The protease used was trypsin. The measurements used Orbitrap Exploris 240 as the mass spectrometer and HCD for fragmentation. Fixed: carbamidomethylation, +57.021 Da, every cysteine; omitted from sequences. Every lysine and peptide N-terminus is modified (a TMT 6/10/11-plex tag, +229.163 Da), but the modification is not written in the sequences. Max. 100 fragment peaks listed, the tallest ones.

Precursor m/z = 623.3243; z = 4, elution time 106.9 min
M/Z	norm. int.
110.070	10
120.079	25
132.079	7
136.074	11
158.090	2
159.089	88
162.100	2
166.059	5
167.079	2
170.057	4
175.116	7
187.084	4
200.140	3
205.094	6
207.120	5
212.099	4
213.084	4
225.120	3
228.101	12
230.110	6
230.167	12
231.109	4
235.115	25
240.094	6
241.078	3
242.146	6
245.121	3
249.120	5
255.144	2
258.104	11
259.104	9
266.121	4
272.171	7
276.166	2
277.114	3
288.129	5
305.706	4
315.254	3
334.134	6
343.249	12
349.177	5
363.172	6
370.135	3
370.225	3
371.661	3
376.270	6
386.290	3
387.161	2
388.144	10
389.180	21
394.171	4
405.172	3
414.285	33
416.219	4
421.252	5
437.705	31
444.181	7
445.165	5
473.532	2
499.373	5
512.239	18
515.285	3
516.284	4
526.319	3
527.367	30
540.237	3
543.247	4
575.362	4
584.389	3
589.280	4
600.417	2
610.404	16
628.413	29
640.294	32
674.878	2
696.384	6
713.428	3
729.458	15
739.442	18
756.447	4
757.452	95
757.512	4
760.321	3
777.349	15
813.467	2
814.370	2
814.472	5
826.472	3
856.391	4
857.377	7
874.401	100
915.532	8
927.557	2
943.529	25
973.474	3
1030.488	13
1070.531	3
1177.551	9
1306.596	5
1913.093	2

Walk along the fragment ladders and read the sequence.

The precursor sits at m/z 623.3243 with charge 4+, so the neutral mass is 2489.268 Da.

From a start of water plus a proton (19.018), the y ions read from the C-terminal end:
y1 175.116: +156.098 = R
y3 349.177: +174.061 = tentatively S + S
y4 512.239: +163.062 = Y
y5 640.294: +128.055 = Q
y6 777.349: +137.055 = H
y7 874.401: +97.052 = P
y8 973.474: +99.073 = V
y9 1030.488: +57.014 = G
y10 1177.551: +147.063 = F
y11 1306.596: +129.045 = E
MH+ exceeds the last y ion by 1183.68, corresponding to an unresolved gap

Reading from the N-terminal end, the b series starts at a proton (1.007):
b1 343.249: +342.242 = L/I with the terminal +229.16
b2 414.285: +71.036 = A
b3 527.367: +113.082 = L/I
b4 628.413: +101.046 = T
b5 757.452: +129.039 = E
b6 943.529: +186.077 = W

Across the two ladders, b 943.529 to the complement of y 1306.596: 241.16 = tentatively L/I + Q, order unknown

From these steps alone: LALTEW[241.16]EFGVPHQY[174.061]R. Read L as L or I.

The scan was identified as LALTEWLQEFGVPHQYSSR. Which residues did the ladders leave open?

The gap of 241.16 is LQ, calculated 241.143.
The gap of 174.061 is SS, calculated 174.064.
The whole peptide comes to 2489.291 Da, against 2489.268 measured.

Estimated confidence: 99%
What each peak is:
175.116  y1
349.177  y3
512.239  y4
640.294  y5
777.349  y6
389.180  y6^2
874.401  y7
437.705  y7^2
973.474  y8
1030.488  y9
1177.551  y10
589.280  y10^2
1306.596  y11
343.249  b1
414.285  b2
527.367  b3
628.413  b4
757.452  b5
943.529  b6
158.090  y1-NH3
245.121  y2-NH3
760.321  y6-NH3
856.391  y7-H2O
857.377  y7-NH3
610.404  b4-H2O
739.442  b5-H2O
315.254  a1
386.290  a2
499.373  a3
600.417  a4
729.458  a5
915.532  a6
205.094  internal FG
207.120  internal PH-CO
230.110  internal QE-CO
235.115  internal PH
240.094  internal QE-H2O
242.146  internal LQ
249.120  internal EF-CO
258.104  internal QE
259.104  internal EF-H2O
266.121  internal HQ
277.114  internal EF
334.134  internal EFG
363.172  internal PHQ
387.161  internal QEF-H2O
405.172  internal QEF
110.070  H immonium
120.079  F immonium
136.074  Y immonium
159.089  W immonium
230.167  intact tag